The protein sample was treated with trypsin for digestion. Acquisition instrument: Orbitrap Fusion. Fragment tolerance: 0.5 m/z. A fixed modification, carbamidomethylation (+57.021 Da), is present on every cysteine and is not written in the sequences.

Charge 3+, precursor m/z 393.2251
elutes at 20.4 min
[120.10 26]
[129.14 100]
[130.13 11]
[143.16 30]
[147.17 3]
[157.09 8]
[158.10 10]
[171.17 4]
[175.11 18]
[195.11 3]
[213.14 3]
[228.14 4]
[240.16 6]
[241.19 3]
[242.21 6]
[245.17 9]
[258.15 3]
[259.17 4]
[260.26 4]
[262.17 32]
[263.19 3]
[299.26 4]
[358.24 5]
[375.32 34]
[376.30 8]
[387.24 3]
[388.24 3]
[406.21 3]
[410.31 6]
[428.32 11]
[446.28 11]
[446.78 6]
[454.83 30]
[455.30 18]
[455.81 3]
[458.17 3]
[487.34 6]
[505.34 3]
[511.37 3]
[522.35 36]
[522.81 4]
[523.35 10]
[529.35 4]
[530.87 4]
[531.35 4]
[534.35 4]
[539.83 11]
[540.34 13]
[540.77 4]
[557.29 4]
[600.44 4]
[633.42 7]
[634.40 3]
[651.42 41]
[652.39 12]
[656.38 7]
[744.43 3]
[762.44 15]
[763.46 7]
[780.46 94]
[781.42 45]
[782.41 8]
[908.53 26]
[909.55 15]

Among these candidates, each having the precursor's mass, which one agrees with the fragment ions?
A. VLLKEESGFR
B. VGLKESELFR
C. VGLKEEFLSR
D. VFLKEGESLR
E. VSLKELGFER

Answer: C
The b and y ion matches total 6 for A, 9 for B, 12 for C, 3 for D and 5 for E.

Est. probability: 0.99
Annotation: y1 (175.11); y2 (262.17); y3 (375.32); y4 (522.35); y5 (651.42); y6 (780.46); y7 (908.53); y7++ (454.83); y8++ (511.37); y9++ (539.83); b2 (157.09); b6 (656.38); y1-NH3 (158.10); y2-NH3 (245.17); y3-NH3 (358.24); y4-NH3 (505.34); y5-H2O (633.42); y6-H2O (762.44); a2 (129.14); a3 (242.21); imm F (120.10); y3 M+1 (376.30); y5 M+1 (652.39); y6-H2O M+1 (763.46); y6 M+1 (781.42); y7 M+1 (909.55)